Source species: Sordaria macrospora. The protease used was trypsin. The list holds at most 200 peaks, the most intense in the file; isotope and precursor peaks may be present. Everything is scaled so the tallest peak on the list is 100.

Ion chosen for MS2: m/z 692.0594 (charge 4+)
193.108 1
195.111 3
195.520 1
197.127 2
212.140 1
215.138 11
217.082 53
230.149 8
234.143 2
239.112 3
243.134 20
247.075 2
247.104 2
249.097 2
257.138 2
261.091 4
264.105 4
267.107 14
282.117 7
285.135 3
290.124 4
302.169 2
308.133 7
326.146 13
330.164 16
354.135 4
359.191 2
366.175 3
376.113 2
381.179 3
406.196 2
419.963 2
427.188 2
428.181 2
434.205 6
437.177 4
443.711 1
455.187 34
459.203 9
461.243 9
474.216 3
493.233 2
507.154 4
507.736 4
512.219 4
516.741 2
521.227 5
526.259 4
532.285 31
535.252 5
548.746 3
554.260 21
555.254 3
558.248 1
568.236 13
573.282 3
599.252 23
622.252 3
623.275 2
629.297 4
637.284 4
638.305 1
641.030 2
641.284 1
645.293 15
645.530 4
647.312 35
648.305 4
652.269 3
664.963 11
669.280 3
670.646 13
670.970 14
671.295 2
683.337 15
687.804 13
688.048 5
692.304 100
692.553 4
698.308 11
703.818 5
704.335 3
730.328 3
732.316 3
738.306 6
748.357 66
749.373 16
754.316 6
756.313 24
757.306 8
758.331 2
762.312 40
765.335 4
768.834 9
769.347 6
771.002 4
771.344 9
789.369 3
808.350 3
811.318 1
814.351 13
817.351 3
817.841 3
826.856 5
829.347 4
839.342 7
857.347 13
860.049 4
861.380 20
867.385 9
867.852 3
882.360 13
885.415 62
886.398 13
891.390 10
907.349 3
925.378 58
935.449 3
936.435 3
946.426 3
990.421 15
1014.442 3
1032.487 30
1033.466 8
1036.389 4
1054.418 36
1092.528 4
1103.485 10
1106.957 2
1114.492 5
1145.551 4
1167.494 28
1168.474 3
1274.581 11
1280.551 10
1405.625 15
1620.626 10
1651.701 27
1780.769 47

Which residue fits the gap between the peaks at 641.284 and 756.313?
Gap: 115.029 | Match: aspartate (D) | Residue mass: 115.027

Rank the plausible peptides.
1. STHEVSDTKEDMMEIFHTDASGAAR	0.99

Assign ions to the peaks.
461.243: y(5)
532.285: y(6)
647.312: y(7)
748.357: y(8)
885.415: y(9)
1032.487: y(10)
516.741: y(10)^2
1145.551: y(11)
573.282: y(11)^2
1405.625: y(13)
768.834: y(14)^2
1651.701: y(15)
1780.769: y(16)
670.646: y(18)^3
771.002: y(21)^3
326.146: b(3)
455.187: b(4)
554.260: b(5)
641.284: b(6)
756.313: b(7)
857.347: b(8)
493.233: b(9)^2
1114.492: b(10)
1620.626: b(14)
867.385: b(15)^2
629.297: y(7)-H2O
366.175: y(8)-NH3^2
434.205: y(9)-H2O^2
507.736: y(10)-H2O^2
817.351: y(15)-H2O^2
817.841: y(15)-NH3^2
882.360: y(16)-NH3^2
946.426: y(17)-NH3^2
1280.551: y(23)-NH3^2
308.133: b(3)-H2O
437.177: b(4)-H2O
623.275: b(6)-H2O
738.306: b(7)-H2O
839.342: b(8)-H2O
548.746: b(10)-H2O^2
526.259: a(5)
687.804: precursor-NH3^4
212.140: TK-H2O internal
215.138: EI-CO internal
230.149: TK internal
239.112: TH internal
243.134: EI internal
247.075: DM internal
249.097: HE-H2O internal
257.138: FH-CO internal
261.091: ME internal
267.107: HE internal
285.135: FH internal
359.191: TKE internal
376.113: EDM internal
474.216: DTKE internal
507.154: EDMM internal
Probably mixed in: SELEYYSMM[+15.9949]SK [z=2] - b(2) 217.082, y(2) 234.143, b(3) 330.164, y(3) 381.179, y(4) 512.219, y(5) 599.252, y(6) 762.312, y(7) 925.378, y(8) 1054.418